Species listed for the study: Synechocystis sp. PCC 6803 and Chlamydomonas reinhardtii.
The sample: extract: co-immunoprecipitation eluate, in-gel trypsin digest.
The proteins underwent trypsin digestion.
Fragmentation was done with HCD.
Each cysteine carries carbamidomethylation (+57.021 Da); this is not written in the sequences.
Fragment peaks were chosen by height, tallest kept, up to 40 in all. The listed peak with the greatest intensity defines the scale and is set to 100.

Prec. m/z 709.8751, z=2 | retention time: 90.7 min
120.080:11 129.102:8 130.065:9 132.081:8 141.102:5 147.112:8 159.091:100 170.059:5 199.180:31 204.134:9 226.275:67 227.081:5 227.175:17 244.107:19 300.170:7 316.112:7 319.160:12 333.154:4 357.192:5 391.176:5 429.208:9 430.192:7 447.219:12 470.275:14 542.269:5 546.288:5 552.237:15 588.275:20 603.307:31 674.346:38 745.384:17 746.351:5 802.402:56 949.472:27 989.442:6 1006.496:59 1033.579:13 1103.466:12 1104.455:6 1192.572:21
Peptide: LLWGFGAAGVQDGK [near certain]
Modified residues: none | Calculated monoisotopic mass: 1417.7354 Da | Explained intensity: 77% | Cleavages seen: 12 of 13 | Source protein: Uncharacterized protein (CHLRE_09g415550v5, A8J4Z4) | Measured neutral mass: 1417.736 Da
Fragment ions:
  147.112 y1
  204.134 y2
  319.160 y3
  447.219 y4
  546.288 y5
  603.307 y6
  674.346 y7
  745.384 y8
  802.402 y9
  949.472 y10
  1006.496 y11
  1192.572 y12
  227.175 b2
  470.275 b4
  129.102 y1-H2O
  429.208 y4-H2O
  430.192 y4-NH3
  588.275 y12-NH3 2+
  199.180 a2
  244.107 int(WG)
  300.170 int(LW)
  333.154 int(GFGA)
  357.192 int(LWG)
  391.176 int(WGF)
  120.080 imm(F)
  159.091 imm(W)